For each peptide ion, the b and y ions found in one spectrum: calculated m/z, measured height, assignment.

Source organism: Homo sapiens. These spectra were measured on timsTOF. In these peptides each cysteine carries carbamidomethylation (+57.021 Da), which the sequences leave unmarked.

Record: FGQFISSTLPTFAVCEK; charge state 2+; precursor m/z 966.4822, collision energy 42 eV
333.156	88	b3
436.186	42	y3
480.224	35	b4
535.254	25	y4
593.308	74	b5
606.292	100	y5
680.340	61	b6
753.360	31	y6
767.372	60	b7
854.408	30	y7
868.420	41	b8
951.460	87	y8
981.504	45	b9
1064.545	37	y9
1165.592	61	y10
1252.624	78	y11
1339.656	31	y12
1397.710	30	b13
1452.740	30	y13
1496.778	32	b14

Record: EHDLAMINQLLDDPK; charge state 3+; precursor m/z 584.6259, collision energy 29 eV
244.166	40	y2
359.193	26	y3
405.694	39	b7²⁺
462.716	39	b8²⁺
474.219	18	y4
495.220	12	b4
526.745	23	b9²⁺
566.257	55	b5
583.287	19	b10²⁺
587.304	56	y5
697.297	100	b6
700.388	52	y6
743.385	35	y13²⁺
810.381	31	b7
828.446	29	y7
924.424	32	b8
942.489	30	y8
1052.483	10	b9

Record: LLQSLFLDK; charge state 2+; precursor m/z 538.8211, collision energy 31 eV
262.140	50	y2
375.224	66	y3
522.292	68	y4
635.376	55	y5
722.408	91	y6
850.467	100	y7
963.551	34	y8

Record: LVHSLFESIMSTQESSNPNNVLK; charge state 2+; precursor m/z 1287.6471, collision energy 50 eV
437.251	76	b4
550.335	23	b5
684.404	30	y6
697.403	48	b6
972.511	27	y9
1026.562	46	b9
1101.553	30	y10
1157.602	32	b10
1330.660	34	y12
1417.692	100	y13

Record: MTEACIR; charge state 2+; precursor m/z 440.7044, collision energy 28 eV
233.095	100	b2
288.203	59	y2
362.138	40	b3
433.175	32	b4
448.234	28	y3
519.271	100	y4
593.206	59	b5
648.313	48	y5
749.361	25	y6